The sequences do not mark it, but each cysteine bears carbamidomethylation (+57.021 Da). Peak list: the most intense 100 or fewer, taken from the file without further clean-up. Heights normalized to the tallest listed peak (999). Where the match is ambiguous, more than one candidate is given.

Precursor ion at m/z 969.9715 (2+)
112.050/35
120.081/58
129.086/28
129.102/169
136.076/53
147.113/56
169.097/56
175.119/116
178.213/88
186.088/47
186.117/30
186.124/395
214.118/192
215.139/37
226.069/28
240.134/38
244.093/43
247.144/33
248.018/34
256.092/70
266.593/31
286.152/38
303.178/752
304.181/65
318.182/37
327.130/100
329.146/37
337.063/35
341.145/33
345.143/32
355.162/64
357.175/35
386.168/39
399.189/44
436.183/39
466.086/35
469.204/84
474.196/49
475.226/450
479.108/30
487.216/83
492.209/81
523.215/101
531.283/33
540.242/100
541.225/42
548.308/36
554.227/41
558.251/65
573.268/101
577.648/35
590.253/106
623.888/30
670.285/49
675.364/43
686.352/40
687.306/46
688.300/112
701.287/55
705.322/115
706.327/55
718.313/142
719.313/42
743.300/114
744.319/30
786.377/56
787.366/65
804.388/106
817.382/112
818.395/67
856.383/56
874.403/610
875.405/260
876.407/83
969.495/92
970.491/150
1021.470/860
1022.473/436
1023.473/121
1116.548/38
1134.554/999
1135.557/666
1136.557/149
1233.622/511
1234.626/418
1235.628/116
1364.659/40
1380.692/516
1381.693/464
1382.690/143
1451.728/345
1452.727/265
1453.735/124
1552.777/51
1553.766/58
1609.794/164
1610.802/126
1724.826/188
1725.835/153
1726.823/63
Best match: unidentified
Precursor neutral mass: 1937.928 Da

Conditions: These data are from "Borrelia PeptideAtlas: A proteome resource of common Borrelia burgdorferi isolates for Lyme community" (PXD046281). The sample was prepared from Borreliella burgdorferi. Sample details: run type: fraction series; strain: B31-5A4; extract: total proteome, high pH reversed-phase fractionation; fraction: fraction 1.